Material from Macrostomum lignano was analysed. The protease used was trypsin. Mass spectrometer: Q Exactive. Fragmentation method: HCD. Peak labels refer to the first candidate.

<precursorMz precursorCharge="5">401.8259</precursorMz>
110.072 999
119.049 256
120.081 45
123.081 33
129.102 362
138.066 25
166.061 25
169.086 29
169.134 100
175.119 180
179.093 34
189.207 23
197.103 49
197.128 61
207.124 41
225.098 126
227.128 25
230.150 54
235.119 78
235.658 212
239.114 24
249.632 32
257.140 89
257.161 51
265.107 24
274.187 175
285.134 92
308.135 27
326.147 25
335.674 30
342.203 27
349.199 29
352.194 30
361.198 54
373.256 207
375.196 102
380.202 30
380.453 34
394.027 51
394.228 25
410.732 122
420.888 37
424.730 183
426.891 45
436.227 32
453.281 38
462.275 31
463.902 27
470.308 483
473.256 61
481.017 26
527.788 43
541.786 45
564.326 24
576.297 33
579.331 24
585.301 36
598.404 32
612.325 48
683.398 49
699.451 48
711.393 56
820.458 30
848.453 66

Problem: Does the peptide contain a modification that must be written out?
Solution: Negative.

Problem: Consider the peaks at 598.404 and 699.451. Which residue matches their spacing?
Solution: Gap 101.047: threonine (T), residue mass 101.048.

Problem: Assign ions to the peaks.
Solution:
175.12  y(1)
274.19  y(2)
373.26  y(3)
470.31  y(4)
235.66  y(4)++
598.40  y(5)
699.45  y(6)
462.28  y(8)++
579.33  y(10)++
285.13  b(2)
249.63  b(4)++
375.20  b(7)++
848.45  b(8)
424.73  b(8)++
473.26  b(9)++
541.79  b(10)++
585.30  b(11)++
436.23  b(12)+++
257.16  y(2)-NH3
453.28  y(4)-NH3
576.30  b(11)-H2O++
257.14  a(2)
820.46  a(8)
169.13  int(VP-CO)
197.10  int(HS-CO)
197.13  int(VP)
207.12  int(PH-CO)
225.10  int(HS)
230.15  int(TK)
235.12  int(PH)
239.11  int(HT)
308.14  int(SHT-H2O)
326.15  int(SHT)
361.20  int(FGR)
110.07  Imm-H
120.08  Imm-F

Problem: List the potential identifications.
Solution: {"HFGRPPGVPHSHTKPVVR": "very high"}